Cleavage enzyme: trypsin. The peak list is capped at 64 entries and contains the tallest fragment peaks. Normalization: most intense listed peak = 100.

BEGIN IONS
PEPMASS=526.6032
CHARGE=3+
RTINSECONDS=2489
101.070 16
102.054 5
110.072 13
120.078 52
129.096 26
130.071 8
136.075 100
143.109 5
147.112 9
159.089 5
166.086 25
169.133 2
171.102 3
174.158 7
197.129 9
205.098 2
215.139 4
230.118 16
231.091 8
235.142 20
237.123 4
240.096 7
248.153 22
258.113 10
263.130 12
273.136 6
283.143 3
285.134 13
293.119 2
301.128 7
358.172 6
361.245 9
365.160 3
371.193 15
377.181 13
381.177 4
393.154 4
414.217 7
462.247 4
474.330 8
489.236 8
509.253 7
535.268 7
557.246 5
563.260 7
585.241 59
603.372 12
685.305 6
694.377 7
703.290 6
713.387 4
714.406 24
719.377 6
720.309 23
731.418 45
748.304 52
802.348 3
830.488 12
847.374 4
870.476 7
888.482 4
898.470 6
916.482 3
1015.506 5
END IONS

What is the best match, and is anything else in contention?
HFGENYVQELITK
Posterior probability: 99%
Runners-up: none found

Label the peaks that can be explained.
  136.075 immonium Y
  585.241 b5+
  748.304 b6+
  731.418 y6+
  714.406 y6-NH3+
  720.309 a6+
  101.070 immonium Q
  371.193 internal-QEL
  377.181 internal-NYV
  110.072 immonium H
  285.134 b2+
  830.488 y7+
  603.372 y5+
  197.129 internal-IT-H2O
  147.112 y1+
  361.245 y3+
  474.330 y4+
  102.054 immonium E
  557.246 a5+
  847.374 b7+
  215.139 internal-IT
  293.119 b5++
  205.098 internal-FG